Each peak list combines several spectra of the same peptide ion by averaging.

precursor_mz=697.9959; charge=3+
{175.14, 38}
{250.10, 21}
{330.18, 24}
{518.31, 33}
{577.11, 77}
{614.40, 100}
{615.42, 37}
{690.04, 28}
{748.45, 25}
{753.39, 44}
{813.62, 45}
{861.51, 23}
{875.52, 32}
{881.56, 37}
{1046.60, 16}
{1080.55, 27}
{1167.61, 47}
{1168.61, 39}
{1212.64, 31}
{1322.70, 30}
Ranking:
#1 HETVFHEEAIEHEATNAK (fairly confident, 90%)
Formula: C90H134N26O32; Monoisotopic mass: 2090.9657 Da; Intensity explained: 44%; Bond coverage: 5 of 17; Order not shown by the fragments: H1-V4, H6-E7, E8-A9, I10-E11, H12-K18
Peak labels:
250.10	b2-NH3
614.40	b5
615.42	b5 M+1
753.39	y7-NH3
813.62	y14(2+)
1080.55	b9
1212.64	y11
1322.70	b11

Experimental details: The sample derives from Zea mays. Acquired with HCD fragmentation. Fragments were measured at unit resolution, so match them within 0.5 m/z.